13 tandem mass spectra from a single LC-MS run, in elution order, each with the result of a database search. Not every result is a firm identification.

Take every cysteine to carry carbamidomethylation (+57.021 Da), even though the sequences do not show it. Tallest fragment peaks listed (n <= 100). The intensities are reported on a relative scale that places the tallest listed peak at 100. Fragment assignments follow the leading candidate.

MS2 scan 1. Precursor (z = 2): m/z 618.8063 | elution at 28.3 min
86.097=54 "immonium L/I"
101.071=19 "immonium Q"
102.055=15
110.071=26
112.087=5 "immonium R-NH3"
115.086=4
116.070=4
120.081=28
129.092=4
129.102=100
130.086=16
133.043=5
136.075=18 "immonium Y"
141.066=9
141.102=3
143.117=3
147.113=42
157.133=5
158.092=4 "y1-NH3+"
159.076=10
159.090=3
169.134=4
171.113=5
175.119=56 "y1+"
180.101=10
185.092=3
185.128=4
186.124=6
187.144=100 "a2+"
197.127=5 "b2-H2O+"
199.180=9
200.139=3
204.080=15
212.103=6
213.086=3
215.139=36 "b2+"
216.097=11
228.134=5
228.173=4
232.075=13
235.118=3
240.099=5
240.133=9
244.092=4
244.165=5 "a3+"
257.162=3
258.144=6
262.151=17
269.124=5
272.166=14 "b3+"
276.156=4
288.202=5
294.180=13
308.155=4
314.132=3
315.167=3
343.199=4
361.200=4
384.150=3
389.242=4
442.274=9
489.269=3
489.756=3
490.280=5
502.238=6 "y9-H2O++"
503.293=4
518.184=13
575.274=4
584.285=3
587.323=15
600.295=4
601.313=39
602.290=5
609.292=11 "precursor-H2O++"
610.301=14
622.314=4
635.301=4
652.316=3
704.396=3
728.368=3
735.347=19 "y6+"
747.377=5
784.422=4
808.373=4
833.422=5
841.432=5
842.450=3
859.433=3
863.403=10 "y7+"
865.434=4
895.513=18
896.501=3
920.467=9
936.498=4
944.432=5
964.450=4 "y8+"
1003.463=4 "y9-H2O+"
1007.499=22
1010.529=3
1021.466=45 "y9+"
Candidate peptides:
1. TLGTQDPYGQR as its M+1 isotope [confident]
PTMs: none
Chemical formula: C52H82N16O19
Calculated monoisotopic mass: 1234.5942 Da
Order taken from the database: T1-L2, D6-Q10

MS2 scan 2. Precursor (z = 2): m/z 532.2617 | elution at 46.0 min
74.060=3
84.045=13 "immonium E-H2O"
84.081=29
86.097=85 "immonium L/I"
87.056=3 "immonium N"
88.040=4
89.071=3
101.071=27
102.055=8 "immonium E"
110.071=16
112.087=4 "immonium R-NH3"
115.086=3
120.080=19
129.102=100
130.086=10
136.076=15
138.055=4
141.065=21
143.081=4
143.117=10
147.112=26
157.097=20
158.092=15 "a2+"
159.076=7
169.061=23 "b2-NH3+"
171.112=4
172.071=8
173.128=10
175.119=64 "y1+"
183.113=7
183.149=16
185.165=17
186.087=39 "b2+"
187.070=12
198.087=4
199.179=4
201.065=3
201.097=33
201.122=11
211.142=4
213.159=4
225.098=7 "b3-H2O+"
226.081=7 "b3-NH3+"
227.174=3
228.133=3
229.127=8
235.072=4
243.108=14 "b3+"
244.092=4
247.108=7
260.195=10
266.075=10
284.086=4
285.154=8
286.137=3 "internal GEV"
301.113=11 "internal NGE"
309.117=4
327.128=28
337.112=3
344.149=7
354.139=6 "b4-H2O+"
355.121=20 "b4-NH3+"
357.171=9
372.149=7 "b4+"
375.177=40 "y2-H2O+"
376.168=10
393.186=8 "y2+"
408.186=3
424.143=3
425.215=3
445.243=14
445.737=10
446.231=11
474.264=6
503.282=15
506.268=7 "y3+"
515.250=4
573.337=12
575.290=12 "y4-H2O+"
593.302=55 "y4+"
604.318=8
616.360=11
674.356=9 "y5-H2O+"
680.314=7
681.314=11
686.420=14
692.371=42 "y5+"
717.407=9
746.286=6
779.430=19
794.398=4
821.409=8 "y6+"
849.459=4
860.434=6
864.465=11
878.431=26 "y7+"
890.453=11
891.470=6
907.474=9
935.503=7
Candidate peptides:
1. ANGEVSIW(+31.99)R [fairly confident]
PTMs: dioxidation on W8
Chemical formula: C45H70N14O16
Calculated monoisotopic mass: 1062.5094 Da
Taxon: Nasonia vitripennis
Order taken from the database: A1-N2

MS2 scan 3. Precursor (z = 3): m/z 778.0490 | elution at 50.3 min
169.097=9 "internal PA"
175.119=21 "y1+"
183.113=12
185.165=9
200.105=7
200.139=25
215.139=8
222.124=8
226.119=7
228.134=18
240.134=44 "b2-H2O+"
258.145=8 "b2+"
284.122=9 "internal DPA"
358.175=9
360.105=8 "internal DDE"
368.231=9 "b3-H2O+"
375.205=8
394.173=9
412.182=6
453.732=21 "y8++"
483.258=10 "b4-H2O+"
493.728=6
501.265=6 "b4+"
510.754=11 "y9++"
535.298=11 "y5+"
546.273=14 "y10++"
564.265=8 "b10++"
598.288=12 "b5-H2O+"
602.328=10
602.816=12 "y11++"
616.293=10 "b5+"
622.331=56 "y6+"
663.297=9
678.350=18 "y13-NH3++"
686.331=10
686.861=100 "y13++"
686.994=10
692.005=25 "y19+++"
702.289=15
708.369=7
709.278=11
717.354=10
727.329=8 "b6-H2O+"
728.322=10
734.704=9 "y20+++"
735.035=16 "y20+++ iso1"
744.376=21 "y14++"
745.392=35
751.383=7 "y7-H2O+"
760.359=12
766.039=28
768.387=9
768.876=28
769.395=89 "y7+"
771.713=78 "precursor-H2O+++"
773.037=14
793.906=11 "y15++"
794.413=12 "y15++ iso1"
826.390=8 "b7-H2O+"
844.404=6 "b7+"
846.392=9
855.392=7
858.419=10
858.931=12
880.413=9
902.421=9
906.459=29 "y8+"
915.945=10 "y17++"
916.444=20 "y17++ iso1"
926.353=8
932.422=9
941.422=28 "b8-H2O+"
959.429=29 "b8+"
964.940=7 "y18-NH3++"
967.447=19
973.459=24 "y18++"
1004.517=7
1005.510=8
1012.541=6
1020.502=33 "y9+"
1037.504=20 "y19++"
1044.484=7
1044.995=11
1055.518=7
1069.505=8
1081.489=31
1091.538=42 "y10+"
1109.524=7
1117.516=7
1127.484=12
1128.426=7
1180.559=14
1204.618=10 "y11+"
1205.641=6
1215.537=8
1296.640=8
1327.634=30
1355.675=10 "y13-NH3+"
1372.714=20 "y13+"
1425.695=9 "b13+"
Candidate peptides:
1. EKKDDEVDPAIANHFSAAAFR as its M+1 isotope [confident]
PTMs: none
Chemical formula: C102H155N29O34
Calculated monoisotopic mass: 2330.1291 Da
Order taken from the database: P9-A10, A17-F20

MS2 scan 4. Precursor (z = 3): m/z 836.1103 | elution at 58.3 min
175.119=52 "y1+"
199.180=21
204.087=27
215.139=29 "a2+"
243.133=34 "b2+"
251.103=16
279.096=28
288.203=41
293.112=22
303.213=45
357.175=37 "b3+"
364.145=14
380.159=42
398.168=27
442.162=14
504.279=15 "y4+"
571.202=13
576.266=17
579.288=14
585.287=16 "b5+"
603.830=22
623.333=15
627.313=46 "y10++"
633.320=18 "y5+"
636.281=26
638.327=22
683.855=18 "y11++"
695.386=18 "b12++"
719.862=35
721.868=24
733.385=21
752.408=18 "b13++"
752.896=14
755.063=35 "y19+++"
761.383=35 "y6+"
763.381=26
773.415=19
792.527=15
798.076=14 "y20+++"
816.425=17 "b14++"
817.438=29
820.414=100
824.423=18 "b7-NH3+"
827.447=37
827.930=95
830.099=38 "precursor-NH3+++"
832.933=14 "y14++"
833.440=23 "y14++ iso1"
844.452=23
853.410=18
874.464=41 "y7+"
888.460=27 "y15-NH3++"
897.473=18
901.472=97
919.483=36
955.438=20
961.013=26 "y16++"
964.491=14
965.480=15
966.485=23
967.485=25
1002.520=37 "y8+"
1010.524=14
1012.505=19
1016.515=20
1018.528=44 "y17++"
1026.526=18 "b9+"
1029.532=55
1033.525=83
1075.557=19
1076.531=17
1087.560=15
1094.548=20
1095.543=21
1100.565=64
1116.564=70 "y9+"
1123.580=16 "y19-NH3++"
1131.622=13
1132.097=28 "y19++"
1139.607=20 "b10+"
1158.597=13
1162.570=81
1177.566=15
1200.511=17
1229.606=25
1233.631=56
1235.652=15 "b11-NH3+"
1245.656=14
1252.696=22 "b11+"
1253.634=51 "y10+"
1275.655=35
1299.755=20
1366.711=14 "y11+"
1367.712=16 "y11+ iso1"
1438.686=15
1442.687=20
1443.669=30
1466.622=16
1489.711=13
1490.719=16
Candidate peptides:
1. LENLDKQNAILHNQIQELSER as its M+1 isotope [confident]
PTMs: none
Chemical formula: C106H177N33O37
Calculated monoisotopic mass: 2504.2983 Da
Order taken from the database: K6-Q7, N8-A9, L18-E20

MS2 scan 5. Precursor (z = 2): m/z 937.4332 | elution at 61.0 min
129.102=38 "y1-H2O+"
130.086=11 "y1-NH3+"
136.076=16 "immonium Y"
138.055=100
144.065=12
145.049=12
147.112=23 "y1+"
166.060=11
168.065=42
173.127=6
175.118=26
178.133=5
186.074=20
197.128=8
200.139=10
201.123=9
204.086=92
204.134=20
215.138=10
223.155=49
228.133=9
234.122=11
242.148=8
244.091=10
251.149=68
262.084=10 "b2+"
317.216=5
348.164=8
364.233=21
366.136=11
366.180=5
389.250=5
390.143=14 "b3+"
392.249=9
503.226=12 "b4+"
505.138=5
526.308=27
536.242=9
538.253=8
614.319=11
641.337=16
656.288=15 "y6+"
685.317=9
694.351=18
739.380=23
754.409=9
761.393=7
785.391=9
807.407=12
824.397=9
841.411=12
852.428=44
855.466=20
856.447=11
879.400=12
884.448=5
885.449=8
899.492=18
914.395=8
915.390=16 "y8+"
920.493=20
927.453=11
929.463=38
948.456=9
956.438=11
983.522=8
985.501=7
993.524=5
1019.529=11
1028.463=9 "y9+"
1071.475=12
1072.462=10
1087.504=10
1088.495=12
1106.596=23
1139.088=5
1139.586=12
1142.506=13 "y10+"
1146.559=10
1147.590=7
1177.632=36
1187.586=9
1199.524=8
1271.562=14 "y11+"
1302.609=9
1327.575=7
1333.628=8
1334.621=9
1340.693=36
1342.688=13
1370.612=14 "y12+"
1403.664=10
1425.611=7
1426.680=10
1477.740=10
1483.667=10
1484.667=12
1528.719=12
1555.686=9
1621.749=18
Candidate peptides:
1. TCQLVENICVYGDSSK as its M+1 isotope [fairly confident]
PTMs: only the fixed ones
Chemical formula: C77H125N21O29S2
Calculated monoisotopic mass: 1871.8393 Da
Taxon: Nasonia vitripennis
Order taken from the database: T1-C2, C9-V10, Y11-S15

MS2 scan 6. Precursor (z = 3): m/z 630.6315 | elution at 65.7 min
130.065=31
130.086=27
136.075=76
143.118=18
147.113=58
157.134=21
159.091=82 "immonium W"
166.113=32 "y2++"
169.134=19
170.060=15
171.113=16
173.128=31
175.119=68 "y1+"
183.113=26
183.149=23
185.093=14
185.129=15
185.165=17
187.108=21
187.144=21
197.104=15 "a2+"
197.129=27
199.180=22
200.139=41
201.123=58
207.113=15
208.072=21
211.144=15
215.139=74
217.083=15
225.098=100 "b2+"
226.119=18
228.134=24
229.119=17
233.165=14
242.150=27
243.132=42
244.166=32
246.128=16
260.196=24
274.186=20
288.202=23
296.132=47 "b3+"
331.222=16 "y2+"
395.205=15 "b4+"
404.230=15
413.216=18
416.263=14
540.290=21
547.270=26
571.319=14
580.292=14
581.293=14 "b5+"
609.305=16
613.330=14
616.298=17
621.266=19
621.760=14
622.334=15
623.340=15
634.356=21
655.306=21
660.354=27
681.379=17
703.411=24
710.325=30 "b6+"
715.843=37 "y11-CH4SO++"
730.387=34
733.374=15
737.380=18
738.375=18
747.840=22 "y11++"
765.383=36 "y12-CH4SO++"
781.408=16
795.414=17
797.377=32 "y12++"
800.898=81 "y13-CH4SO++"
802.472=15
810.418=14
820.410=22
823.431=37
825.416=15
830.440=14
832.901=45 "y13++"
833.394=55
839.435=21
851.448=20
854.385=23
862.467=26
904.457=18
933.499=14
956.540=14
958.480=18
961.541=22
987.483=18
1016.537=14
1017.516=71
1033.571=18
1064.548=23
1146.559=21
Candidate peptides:
1. SHAVWEM(+15.99)VMNELDRR as its M+1 isotope [tentative]
2. SHAVWEMVM(+15.99)NELDRR as its M+1 isotope [tentative]
Localization is not certain.
Taxon: Nasonia vitripennis

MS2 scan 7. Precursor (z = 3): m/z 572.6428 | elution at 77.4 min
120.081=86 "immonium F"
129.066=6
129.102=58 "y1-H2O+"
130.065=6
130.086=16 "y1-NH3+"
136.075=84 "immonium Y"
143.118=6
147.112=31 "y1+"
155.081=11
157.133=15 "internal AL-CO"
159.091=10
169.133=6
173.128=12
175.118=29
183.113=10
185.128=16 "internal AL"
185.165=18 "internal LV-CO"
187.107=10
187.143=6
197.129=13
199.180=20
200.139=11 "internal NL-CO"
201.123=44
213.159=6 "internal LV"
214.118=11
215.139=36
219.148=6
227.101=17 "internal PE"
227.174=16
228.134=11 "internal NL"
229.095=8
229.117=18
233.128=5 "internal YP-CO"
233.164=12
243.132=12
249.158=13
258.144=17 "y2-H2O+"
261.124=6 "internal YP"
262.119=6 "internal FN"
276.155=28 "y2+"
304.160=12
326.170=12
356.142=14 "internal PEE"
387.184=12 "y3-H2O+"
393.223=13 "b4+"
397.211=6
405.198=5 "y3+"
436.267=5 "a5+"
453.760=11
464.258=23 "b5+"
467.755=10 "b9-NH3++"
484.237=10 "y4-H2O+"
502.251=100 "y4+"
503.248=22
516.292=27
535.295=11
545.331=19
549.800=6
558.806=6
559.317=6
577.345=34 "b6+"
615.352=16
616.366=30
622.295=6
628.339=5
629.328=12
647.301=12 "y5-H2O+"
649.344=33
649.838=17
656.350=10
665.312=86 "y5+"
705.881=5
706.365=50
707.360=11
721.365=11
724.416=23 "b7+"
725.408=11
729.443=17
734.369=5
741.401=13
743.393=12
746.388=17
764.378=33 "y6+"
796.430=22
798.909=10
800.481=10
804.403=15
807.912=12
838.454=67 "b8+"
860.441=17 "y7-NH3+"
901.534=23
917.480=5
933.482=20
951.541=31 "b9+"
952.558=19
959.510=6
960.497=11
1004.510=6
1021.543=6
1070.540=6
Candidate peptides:
1. AALHALFNLVYPEEK as its M+1 isotope [confident]
PTMs: none
Chemical formula: C81H123N19O22
Calculated monoisotopic mass: 1713.9090 Da
Order taken from the database: A1-H4

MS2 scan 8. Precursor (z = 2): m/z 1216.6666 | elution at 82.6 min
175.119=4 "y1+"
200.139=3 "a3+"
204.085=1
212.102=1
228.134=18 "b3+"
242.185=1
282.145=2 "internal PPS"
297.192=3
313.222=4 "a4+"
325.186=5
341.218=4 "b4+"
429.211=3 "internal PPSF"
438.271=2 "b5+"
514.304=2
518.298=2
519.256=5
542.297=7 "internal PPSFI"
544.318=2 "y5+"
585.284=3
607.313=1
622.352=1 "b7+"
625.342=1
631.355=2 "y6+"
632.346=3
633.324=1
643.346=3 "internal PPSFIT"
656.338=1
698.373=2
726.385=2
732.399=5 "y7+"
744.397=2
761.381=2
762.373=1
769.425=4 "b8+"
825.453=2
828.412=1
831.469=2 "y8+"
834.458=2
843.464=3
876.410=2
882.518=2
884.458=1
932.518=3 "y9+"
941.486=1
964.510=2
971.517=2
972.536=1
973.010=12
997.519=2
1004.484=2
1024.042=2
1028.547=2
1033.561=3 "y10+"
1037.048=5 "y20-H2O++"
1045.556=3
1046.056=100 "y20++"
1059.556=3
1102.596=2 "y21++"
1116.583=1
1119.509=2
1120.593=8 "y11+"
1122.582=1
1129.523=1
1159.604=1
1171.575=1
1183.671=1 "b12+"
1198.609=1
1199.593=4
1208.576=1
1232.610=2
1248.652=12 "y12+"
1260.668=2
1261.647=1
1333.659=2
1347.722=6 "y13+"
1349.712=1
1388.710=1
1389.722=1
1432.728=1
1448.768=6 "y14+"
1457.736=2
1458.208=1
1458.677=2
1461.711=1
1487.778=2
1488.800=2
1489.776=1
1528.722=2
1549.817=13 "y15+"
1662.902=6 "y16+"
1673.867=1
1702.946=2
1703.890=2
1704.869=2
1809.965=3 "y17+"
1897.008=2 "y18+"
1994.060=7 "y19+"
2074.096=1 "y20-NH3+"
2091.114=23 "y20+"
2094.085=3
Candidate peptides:
1. GGIIPPSFITTVQSTTVTSGQLAR as its M+1 isotope [confident]
PTMs: none
Chemical formula: C107H179N29O35
Calculated monoisotopic mass: 2430.3118 Da
Order taken from the database: G1-I3, G20-A23

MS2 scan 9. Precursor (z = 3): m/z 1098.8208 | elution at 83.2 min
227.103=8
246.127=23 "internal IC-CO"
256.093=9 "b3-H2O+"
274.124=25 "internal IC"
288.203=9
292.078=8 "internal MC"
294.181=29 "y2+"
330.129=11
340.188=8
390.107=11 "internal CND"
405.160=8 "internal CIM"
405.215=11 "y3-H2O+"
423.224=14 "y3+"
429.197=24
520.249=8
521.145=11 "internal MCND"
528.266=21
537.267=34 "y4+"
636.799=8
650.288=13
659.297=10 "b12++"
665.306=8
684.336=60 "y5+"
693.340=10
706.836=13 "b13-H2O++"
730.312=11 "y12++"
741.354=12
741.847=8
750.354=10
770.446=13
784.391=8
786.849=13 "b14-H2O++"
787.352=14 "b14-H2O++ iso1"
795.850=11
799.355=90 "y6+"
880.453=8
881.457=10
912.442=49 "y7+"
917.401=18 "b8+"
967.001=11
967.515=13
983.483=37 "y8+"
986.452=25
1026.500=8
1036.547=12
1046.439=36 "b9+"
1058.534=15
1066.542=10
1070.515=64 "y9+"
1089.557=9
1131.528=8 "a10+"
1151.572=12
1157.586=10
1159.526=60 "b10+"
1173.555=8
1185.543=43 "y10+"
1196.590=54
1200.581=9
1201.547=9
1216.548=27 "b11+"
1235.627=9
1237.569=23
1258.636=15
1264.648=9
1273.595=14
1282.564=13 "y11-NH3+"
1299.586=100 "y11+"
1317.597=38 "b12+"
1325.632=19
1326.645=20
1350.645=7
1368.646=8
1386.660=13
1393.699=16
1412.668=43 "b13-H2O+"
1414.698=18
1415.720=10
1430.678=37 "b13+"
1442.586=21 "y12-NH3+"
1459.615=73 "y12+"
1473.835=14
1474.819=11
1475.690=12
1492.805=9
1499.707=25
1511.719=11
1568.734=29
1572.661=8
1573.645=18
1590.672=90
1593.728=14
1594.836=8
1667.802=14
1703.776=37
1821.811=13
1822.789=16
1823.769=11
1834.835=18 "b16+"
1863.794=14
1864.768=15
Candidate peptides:
1. GSEYETLHELGTICIMCNDSAIDFNEFK as its M+1 isotope [confident]
PTMs: only the fixed ones
Chemical formula: C141H213N35O50S3
Calculated monoisotopic mass: 3292.4363 Da
Taxon: Nasonia vitripennis
Order taken from the database: G1-H8, C14-M16, F27-K28

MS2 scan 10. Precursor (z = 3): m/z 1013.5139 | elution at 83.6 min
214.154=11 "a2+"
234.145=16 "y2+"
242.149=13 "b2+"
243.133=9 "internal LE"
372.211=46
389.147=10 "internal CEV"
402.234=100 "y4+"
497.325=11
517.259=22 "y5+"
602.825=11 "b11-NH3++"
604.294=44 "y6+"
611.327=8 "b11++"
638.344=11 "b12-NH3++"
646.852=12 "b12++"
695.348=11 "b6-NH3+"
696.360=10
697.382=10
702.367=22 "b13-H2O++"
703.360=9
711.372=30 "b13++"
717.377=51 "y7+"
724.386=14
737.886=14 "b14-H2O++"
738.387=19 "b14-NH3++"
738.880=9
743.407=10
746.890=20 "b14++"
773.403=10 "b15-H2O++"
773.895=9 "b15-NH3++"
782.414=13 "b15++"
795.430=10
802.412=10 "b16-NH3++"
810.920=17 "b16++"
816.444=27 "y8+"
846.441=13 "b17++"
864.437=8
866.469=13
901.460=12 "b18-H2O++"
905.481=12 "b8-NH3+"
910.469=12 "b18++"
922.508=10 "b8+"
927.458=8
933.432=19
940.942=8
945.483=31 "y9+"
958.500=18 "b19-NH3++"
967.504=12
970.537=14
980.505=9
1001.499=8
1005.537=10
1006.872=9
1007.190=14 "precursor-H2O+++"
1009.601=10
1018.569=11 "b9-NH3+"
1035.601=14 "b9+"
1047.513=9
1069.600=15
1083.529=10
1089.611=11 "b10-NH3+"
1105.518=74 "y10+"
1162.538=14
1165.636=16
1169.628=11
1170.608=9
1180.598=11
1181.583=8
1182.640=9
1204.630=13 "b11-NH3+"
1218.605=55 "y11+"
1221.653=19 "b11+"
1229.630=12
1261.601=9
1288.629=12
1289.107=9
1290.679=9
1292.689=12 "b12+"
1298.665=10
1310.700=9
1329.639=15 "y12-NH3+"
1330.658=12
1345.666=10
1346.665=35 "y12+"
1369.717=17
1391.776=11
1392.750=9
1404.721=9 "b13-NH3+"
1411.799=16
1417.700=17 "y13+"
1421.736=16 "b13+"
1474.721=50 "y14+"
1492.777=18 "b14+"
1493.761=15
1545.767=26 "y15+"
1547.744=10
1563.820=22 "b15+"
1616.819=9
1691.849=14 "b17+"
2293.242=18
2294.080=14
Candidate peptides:
1. QLEGQRPLLADAEAAGAQLCEVLSDPASK as its M+1 isotope [confident]
PTMs: only the fixed ones
Chemical formula: C128H213N37O46S
Calculated monoisotopic mass: 3036.5186 Da
Taxon: Nasonia vitripennis
Order taken from the database: Q1-L2, E3-L8, A10-D11, P26-A27, S28-K29

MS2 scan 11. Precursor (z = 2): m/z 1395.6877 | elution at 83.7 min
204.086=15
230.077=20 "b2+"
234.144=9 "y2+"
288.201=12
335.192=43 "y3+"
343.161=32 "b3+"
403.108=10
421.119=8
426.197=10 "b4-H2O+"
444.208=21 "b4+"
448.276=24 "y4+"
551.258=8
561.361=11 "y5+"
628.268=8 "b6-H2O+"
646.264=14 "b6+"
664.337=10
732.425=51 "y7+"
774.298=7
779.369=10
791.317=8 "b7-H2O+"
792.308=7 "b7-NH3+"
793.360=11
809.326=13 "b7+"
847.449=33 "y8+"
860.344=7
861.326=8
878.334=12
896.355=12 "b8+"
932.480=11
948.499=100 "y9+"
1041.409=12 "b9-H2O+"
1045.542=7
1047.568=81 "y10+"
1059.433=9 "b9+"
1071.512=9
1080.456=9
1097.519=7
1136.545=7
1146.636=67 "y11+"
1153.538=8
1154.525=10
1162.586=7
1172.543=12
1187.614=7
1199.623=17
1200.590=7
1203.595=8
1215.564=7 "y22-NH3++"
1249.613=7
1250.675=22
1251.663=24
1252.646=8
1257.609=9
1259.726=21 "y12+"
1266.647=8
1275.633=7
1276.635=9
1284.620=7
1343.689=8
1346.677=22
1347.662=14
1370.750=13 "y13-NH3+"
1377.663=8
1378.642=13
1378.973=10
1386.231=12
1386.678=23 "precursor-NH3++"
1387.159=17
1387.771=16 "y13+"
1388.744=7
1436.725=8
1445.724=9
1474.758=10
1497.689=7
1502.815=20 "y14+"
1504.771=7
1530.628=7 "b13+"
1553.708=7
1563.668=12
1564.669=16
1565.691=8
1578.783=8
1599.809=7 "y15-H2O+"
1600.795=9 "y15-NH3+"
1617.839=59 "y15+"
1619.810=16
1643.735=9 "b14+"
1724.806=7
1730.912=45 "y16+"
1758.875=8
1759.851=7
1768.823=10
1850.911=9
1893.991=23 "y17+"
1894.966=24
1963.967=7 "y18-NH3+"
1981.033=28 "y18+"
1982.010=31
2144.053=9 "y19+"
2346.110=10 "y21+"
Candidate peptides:
1. NDLTSDYSYIDDQIVVTDGNLITSK as its M+1 isotope [fairly confident]
PTMs: none
Chemical formula: C120H189N29O47
Calculated monoisotopic mass: 2788.3291 Da
Taxon: Nasonia vitripennis
Order taken from the database: N1-D2, S5-D6, G19-N20, S24-K25

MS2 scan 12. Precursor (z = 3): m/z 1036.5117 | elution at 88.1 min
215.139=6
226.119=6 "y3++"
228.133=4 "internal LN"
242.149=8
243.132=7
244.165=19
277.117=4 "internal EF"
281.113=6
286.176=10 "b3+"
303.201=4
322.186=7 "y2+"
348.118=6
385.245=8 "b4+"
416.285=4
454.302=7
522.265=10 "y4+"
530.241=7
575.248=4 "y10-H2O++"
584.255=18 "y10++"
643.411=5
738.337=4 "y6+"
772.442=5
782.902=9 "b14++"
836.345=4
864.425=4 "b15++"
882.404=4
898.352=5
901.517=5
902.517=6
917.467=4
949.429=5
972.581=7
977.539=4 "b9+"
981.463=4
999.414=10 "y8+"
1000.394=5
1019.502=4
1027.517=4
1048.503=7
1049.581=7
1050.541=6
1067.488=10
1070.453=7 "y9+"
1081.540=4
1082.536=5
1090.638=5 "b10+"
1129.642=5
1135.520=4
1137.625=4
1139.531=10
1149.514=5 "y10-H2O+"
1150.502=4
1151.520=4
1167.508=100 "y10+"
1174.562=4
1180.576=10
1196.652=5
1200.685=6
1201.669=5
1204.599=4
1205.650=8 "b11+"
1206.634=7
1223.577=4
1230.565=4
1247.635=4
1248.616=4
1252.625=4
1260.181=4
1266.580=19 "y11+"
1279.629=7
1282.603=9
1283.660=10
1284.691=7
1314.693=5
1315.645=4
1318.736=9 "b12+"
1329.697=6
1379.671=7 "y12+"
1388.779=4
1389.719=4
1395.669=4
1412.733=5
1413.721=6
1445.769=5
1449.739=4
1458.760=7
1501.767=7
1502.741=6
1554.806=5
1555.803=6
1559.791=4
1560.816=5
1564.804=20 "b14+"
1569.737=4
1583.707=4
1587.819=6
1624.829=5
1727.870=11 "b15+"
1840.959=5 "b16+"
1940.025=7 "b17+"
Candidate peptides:
1. SVVVLNDIHIDIMDYIVPATCTDAEFR as its M+1 isotope [confident]
PTMs: only the fixed ones
Chemical formula: C137H216N34O44S2
Calculated monoisotopic mass: 3105.5151 Da
Taxon: Nasonia vitripennis
Order taken from the database: S1-V3, L5-H9, M13-D14, T20-C21, T22-D23, F26-R27

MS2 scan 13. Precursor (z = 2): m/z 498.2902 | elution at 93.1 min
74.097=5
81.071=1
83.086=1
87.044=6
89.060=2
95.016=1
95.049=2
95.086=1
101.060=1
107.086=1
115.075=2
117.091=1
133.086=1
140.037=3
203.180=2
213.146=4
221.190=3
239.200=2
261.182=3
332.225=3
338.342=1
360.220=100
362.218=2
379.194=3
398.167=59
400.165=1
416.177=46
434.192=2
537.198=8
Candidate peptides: no confident match

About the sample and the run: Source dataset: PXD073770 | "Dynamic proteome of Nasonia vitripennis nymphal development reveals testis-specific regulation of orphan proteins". The sample comes from Nasonia vitripennis. Enzymatic digestion was performed using trypsin. The mass spectrometer was Q Exactive HF.